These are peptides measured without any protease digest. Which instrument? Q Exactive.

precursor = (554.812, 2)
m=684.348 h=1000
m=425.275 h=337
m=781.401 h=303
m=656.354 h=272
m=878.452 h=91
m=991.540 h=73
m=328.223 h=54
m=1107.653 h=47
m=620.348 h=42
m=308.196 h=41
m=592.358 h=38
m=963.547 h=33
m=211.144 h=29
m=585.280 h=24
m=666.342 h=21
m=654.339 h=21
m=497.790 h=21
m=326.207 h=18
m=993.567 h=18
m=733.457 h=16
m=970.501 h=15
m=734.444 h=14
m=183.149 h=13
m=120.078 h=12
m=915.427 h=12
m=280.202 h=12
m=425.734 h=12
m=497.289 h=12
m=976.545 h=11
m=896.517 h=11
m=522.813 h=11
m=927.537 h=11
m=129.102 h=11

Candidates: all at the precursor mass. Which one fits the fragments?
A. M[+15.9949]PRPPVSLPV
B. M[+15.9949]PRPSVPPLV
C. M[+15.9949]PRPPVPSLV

The peptide is M[+15.9949]PRPSVPPLV (B).

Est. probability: 99%
Annotation: {"328.223": "y3", "425.275": "y4", "585.280": "b5", "684.348": "b6", "781.401": "b7", "878.452": "b8", "991.540": "b9", "620.348": "b6-CH4SO", "666.342": "b6-H2O", "927.537": "b9-CH4SO", "656.354": "a6", "963.547": "a9", "522.813": "p-CH4SO++", "183.149": "int PL-CO", "211.144": "int PL", "308.196": "int PPL"}